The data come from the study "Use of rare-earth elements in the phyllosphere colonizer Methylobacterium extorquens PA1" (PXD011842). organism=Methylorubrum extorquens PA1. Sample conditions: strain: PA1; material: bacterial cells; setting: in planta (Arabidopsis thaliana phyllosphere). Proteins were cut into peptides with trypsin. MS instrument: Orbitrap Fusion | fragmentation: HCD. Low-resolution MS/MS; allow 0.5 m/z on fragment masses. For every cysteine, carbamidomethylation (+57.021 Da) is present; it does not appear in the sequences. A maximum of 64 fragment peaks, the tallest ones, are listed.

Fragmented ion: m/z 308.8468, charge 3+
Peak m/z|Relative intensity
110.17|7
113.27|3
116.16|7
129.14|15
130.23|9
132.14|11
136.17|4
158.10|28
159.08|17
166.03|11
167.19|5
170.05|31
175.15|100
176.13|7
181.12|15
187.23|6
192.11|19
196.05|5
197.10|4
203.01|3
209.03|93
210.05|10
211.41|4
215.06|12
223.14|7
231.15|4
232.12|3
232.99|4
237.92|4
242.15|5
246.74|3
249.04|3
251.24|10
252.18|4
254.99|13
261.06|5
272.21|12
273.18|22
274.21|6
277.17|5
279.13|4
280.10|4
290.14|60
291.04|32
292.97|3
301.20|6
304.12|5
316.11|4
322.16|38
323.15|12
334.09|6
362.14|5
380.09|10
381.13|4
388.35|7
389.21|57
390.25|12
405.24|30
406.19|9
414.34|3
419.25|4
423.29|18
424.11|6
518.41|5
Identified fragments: 175.15 is y1, 290.14 is y2, 389.21 is y3, 209.03 is b2, 322.16 is b3, 423.29 is b4, 158.10 is y1-NH3, 405.24 is b4-H2O, 181.12 is a2, 390.25 is y3 isotope, 406.19 is b4-H2O isotope, 424.11 is b4 isotope
Candidate: AHITLVDR
Est. probability: 99%
Calculated monoisotopic mass: 923.5189 Da
Bond coverage: 6 of 7
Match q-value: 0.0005
Precursor neutral mass: 923.519 Da
Order not fixed by the main ion series: A1-H2